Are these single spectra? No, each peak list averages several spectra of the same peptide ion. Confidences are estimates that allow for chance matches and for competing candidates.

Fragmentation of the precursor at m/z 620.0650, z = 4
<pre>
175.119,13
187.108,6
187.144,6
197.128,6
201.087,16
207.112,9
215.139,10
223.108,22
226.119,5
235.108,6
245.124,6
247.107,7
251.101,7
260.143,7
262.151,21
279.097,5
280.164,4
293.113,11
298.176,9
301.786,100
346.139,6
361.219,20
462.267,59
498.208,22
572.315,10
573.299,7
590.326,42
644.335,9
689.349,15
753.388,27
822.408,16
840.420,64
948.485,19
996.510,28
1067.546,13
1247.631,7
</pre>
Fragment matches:
- y1, 175.119
- VS internal, 187.108
- TL-CO internal, 187.144
- PV internal, 197.128
- AE internal, 201.087
- YA-CO internal, 207.112
- TL internal, 215.139
- SY-CO internal, 223.108
- YA internal, 235.108
- y2-NH3, 245.124
- SY internal, 251.101
- b2, 260.143
- y2, 262.151
- YD internal, 279.097
- PVT-H2O internal, 280.164
- EY internal, 293.113
- PVT internal, 298.176
- y3, 361.219
- y4, 462.267
- y5-H2O, 572.315
- y5-NH3, 573.299
- y5, 590.326
- PVTLYD internal, 689.349
- y6, 753.388
- y7-H2O, 822.408
- y7, 840.420
- b8, 948.485
- y9, 996.510
- y10, 1067.546
- b11, 1247.631
Peptide: MKPVTLYDVAEYAGVSYQTVSR
Match confidence: 99%
Other candidates: none close
PTMs: none
Intensity explained: 77%
Cleavages seen: 12 of 21
From protein: Lactose operon repressor (lacI, P03023)
Taxon: Escherichia coli
Residues whose order the peaks leave open: M1-K2, P3-D8, V9-E11, G14-V15

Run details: The sample analysed here came from Escherichia coli. Precursor fragmentation: HCD.